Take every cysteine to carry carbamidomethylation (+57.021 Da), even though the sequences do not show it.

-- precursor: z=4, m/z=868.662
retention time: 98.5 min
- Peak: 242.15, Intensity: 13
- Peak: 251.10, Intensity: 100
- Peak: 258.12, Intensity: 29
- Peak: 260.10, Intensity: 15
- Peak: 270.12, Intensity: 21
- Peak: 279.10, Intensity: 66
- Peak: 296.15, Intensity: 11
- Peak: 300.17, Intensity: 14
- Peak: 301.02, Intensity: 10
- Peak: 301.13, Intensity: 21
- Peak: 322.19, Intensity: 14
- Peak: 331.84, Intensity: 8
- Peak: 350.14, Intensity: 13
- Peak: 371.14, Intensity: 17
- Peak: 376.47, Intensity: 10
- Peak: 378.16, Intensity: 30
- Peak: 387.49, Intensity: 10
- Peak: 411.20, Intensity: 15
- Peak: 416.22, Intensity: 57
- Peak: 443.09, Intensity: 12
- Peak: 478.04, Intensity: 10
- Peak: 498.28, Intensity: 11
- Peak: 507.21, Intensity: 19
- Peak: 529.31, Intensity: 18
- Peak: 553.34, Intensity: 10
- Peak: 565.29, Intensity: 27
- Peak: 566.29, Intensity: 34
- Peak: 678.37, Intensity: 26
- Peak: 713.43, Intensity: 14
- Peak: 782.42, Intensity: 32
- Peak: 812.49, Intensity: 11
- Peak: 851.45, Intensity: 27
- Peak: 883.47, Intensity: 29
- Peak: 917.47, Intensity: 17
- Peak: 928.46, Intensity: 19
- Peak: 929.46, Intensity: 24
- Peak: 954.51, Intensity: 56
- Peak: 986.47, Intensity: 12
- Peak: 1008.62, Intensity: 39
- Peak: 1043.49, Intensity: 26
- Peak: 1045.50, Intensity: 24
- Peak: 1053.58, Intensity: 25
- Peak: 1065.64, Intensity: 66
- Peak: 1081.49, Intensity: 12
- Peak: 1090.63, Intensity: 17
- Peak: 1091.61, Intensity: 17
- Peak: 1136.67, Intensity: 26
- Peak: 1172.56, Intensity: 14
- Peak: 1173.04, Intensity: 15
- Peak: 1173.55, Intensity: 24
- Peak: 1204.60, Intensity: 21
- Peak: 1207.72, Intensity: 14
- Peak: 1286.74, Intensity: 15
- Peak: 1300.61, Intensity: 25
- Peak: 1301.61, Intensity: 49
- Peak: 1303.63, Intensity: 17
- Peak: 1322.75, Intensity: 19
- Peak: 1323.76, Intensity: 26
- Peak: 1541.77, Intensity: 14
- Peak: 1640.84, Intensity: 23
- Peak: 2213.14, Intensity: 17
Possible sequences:
1. DYVEMQWLMLQQEHPEDFVVATGVQHSVR - high, 90%
Mods: none; Monoisotopic mass: 3470.6387 Da; Share of listed intensity explained: 27%; Backbone bonds with an ion: 9 of 28; Protein: GDP-mannose 4,6-dehydratase (gmd, A0A0K2GG40); Protein positions: 234-262; Protein's organism: Nitrospira moscoviensis; Measured neutral mass: 3470.619 Da; Order not shown by the fragments: D1-Y2, M5-H14, P15-V19, G23-Q25, H26-R29
Explained peaks:
498.28 y4
782.42 y7
883.47 y8
954.51 y9
1053.58 y10
1640.84 y15
279.10 b2
378.16 b3
507.21 b4
251.10 a2
Probable co-eluting peptide: GWGLDAAGPVVALLPGSR/2 at m/z 868.48, with b3 301.13, y4 416.22, y5 529.31, y7 713.43, y8 812.49, y10 1008.62, y11 1065.64, y12 1136.67, y13 1207.72

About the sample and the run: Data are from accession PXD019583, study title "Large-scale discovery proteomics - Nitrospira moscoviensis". Sample source (organism): Nitrospira moscoviensis. The sample: run type: fraction series; strain: M-1; genome: NZ_CP011801.1; material: cells; medium: NOB mineral salts medium with nitrite; setting: membrane bioreactor, steady state; extract: soluble protein fraction, high pH reversed-phase fractionated; fraction: high pH fraction 8. Cleavage enzyme: trypsin. The experiment used Q Exactive as its mass spectrometer.